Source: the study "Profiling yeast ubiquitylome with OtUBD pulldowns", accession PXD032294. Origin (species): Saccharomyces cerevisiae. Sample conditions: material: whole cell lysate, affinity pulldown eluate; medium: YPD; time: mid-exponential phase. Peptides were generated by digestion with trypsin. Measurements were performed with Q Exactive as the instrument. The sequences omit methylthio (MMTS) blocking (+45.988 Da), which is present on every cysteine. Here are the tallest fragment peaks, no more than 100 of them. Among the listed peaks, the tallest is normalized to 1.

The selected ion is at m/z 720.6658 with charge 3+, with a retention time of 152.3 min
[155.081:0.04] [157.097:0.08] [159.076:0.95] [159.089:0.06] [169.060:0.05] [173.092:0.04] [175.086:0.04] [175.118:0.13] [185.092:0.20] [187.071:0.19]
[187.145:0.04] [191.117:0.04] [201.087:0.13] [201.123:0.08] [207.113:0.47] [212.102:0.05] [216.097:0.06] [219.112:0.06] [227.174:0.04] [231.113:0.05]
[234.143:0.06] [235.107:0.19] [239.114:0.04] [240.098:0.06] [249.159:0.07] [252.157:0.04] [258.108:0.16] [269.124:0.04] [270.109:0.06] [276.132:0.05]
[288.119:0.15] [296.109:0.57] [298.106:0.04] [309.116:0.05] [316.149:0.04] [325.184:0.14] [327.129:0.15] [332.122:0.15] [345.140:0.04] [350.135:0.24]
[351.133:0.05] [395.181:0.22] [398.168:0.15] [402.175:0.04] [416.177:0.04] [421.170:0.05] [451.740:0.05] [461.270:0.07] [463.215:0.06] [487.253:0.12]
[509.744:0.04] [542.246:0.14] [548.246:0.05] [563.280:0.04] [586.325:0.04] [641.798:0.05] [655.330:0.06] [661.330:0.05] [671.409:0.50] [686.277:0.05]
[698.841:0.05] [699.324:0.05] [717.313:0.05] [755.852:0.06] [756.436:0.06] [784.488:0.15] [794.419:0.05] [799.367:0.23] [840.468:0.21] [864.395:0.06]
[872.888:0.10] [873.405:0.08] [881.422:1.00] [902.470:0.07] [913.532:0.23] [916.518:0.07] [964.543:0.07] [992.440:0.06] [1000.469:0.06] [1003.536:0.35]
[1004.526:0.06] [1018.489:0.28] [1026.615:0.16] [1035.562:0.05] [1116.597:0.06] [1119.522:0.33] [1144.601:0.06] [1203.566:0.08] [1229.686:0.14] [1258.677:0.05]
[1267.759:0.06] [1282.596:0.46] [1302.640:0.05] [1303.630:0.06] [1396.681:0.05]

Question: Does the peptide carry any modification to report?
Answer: Nope.

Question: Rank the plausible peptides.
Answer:
  SAEGAFSDIYTHPELFVCK	99%

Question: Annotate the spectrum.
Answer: 296.109 -> y2, 395.181 -> y3, 542.246 -> y4, 655.330 -> y5, 881.422 -> y7, 1018.489 -> y8, 509.744 -> y8(2+), 1119.522 -> y9, 1282.596 -> y10, 641.798 -> y10(2+), 755.852 -> y12(2+), 799.367 -> y13(2+), 159.076 -> b2, 288.119 -> b3, 345.140 -> b4, 416.177 -> b5, 864.395 -> y7-NH3, 1000.469 -> y8-H2O, 992.440 -> y17-H2O(2+), 270.109 -> b3-H2O, 327.129 -> b4-H2O, 398.168 -> b5-H2O, 169.060 -> int. EG-H2O, 173.092 -> int. AE-CO, 187.071 -> int. EG, 191.117 -> int. AF-CO, 201.087 -> int. AE, 207.113 -> int. FS-CO, 219.112 -> int. AF, 235.107 -> int. FS, 239.114 -> int. TH, 240.098 -> int. AEG-H2O, 258.108 -> int. AEG, 276.132 -> int. GAF, 316.149 -> int. SDI, 332.122 -> int. FSD-H2O, 350.135 -> int. FSD, 402.175 -> int. YTH, 421.170 -> int. AFSD, 463.215 -> int. FSDI, 487.253 -> int. PELF, 586.325 -> int. PELFV

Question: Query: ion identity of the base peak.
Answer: The m/z 881.422 peak is y7, meaning the last 7 residues (PELFVCK), charge 1+.

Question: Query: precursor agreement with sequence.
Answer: Using the theoretical m/z of 720.6641, one obtains an error of +2.4 ppm.

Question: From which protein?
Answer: Pre-rRNA-processing protein RIX1 (RIX1, P38883), residues 499 to 517.

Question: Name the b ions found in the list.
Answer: b2, b3, b4 and b5.